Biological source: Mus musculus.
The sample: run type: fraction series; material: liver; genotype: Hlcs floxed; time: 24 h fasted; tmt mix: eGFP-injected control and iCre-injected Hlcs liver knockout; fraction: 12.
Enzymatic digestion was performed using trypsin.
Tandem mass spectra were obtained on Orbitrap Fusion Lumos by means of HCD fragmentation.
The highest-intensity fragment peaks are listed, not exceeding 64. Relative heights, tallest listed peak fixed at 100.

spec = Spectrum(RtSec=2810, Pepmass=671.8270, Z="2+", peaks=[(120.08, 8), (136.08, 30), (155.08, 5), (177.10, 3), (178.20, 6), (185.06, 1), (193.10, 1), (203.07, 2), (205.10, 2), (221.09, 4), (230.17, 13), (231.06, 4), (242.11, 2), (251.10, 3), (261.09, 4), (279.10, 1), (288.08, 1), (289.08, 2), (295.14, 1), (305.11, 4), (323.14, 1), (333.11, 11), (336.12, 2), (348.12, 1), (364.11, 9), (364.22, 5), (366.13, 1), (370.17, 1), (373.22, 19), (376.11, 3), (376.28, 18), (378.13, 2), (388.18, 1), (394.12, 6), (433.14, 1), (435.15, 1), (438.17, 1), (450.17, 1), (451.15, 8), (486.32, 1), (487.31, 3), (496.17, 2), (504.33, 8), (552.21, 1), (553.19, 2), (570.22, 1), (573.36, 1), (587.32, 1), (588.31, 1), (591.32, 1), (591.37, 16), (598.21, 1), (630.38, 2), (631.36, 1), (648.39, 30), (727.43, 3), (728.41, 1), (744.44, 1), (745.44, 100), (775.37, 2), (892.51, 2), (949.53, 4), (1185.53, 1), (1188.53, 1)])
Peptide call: DDYGFPGSQK[TMT6plex]
Match probability: 0.99
Modifications: a TMT 6/10/11-plex tag on K10 | Calculated mass: 1341.6404 Da | Backbone bonds with an ion: 8 of 9 | Protein's organism: Mus musculus | Order not shown by the fragments: none
Explained peaks: immonium F at 120.08, immonium Y at 136.08, int PG at 155.08, int GF-28 at 177.10, int YG-28 at 193.10, a2 at 203.07, int GF at 205.10, int YG at 221.09, tag ion at 230.17, b2 at 231.06, int PGS at 242.11, int DY-28 at 251.10, int DY at 279.10, int DYG at 336.12, y5-18^2 at 364.22, a3 at 366.13, int PGSQ at 370.17, y5^2 at 373.22, b3-18 at 376.11, y1 at 376.28, b3 at 394.12, b4-18 at 433.14, b4 at 451.15, y2-18 at 486.32, y2-17 at 487.31, y2 at 504.33, a5 at 570.22, y3-18 at 573.36, y3 at 591.37, b5 at 598.21, y4-18 at 630.38, y4-17 at 631.36, y4 at 648.39, y5-18 at 727.43, y5-17 at 728.41, y5 at 745.44, y6 at 892.51, y7 at 949.53